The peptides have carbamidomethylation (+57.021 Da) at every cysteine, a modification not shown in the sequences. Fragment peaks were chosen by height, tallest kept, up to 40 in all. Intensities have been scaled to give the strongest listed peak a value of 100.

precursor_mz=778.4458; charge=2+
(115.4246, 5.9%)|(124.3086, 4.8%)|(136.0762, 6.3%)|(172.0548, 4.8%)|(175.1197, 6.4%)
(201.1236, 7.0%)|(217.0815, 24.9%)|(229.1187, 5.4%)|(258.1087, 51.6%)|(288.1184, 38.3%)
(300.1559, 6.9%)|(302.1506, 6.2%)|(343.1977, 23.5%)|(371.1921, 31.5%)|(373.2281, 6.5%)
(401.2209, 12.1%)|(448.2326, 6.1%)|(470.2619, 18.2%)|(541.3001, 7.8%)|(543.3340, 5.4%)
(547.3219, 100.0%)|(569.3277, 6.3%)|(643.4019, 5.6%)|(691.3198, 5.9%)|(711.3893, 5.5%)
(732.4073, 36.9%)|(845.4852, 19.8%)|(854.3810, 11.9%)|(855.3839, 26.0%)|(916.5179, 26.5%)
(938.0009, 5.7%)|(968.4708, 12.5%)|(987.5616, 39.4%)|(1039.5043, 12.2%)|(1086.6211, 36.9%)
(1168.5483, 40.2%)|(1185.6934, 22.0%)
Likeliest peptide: AADIVVAAIGQPGFVK (prob. 0.99)
PTMs: none; Monoisotopic mass: 1554.8770 Da; Matched intensity: 64%; Cleavages seen: 8 of 15; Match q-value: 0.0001; Residues the ladder does not order: A1-D3, G10-Q11, P12-K16
Peaks accounted for:
m/z 547.32: y5+
m/z 258.11: b3+
m/z 987.56: y10+
m/z 732.41: y7+
m/z 1086.62: y11+
m/z 371.19: b4+
m/z 916.52: y9+
m/z 343.20: a4+
m/z 1185.69: y12+
m/z 845.49: y8+
m/z 470.26: b5+
m/z 201.12: DI-CO internal
m/z 300.16: ADI internal
m/z 569.33: b6+
m/z 302.15: PGF internal
m/z 711.39: b8+
m/z 229.12: DI internal

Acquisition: Sampled organism(s): Verticillium dahliae JR2. Sample conditions: strain: JR2; material: mycelium; medium: potato dextrose medium; time: 72 h growth; extract: GFP-Trap affinity pull-down. Proteolysis was carried out with trypsin. The instrument in this experiment was Q Exactive HF. The peak lists were processed by MaxQuant, which moves fragments of known charge to their 1+ m/z.